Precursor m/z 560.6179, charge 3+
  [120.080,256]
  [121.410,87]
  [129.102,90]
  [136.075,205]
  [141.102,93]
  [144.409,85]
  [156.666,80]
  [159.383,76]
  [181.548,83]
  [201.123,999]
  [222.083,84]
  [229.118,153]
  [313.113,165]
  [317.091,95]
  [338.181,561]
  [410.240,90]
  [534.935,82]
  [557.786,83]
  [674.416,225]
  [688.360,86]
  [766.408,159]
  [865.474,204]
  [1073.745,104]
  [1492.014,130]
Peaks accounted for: {"338.181": "y(2)", "766.408": "y(6)", "865.474": "y(7)", "229.118": "b(2)", "201.123": "a(2)", "136.075": "imm Y"}
Best match: DLSAAGYHVLSIDYR, 90%
Elemental formula: C75H114N20O24 | Theoretical neutral mass: 1678.8315 Da | Error: +0.2 ppm | Explained intensity: 53% | Bonds covered: 4 of 14 | Source protein: AB hydrolase-1 domain-containing protein (A0A671WL38) | Protein positions: 43-57 | Taxon: Sparus aurata | Stretches of unproven order: D1-L2, S3-H8, L10-D13, Y14-R15

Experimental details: The sample was obtained from Sparus aurata. Sample details: material: liver; trial: overcrowding; time: 54 days. Enzymatic digestion was performed using trypsin. Measured on Q Exactive.